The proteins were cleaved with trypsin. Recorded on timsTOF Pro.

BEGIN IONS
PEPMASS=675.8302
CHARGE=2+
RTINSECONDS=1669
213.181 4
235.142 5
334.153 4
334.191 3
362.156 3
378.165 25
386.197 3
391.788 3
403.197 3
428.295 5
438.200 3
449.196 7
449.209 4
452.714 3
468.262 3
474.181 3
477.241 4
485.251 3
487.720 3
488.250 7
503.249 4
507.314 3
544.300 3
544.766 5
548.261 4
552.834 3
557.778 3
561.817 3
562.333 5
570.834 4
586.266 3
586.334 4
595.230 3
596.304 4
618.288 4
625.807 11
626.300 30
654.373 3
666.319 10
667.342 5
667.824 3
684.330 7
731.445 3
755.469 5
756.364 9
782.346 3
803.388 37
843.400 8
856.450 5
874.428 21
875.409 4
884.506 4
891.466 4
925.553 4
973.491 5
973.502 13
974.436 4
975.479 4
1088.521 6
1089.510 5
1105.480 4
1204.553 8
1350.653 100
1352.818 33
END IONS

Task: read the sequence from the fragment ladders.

From precursor m/z 675.8302 and charge 2+, the neutral mass comes to 1349.646 Da.

The y series goes from the C-terminus, and its starting value is water plus a proton (19.018):
y(n) 666.319: +647.301 = residues left unassigned
y(n) 803.388: +137.069 = H
y(n) 874.428: +71.040 = A
y(n) 973.491: +99.063 = V
y(n) 1088.521: +115.030 = D
The last y ion falls 262.13 short of MH+, which corresponds to a gap, perhaps V + Y

b series read N-terminus first; origin at a proton (1.007):
b(n) 378.165: +377.158 = residues left unassigned
b(n) 477.241: +99.076 = V
b(n) 548.261: +71.020 = A
b(n) 756.364: +208.103 = a gap, perhaps A + H
b(n) 843.400: +87.036 = S
b(n) 974.436: +131.036 = M
b(n) 1105.480: +131.044 = M
b(n) 1204.553: +99.073 = V
From the last b ion up to MH+ less water: 128.09 = K

Across the two ladders, b 756.364 to the complement of y 666.319: 71.02 = A

Putting the steps together: [262.13]DVAHASMMVK. This is not a full sequence.

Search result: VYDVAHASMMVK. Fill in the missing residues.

- VY: calculated 262.132, observed 262.13
Peptide mass: 1349.647 Da (calculated).

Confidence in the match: 99%
Peak identities:
y(6)+: 666.32
y(7)+: 803.39
y(8)+: 874.43
y(9)+: 973.49
y(10)+: 1088.52
y(10)++: 544.77
y(11)++: 626.30
b(3)+: 378.17
b(4)+: 477.24
b(5)+: 548.26
b(7)+: 756.36
b(8)+: 843.40
b(9)+: 974.44
b(9)++: 487.72
b(10)+: 1105.48
b(11)+: 1204.55
a(2)+: 235.14
p+: 1350.65
int. MMV: 362.16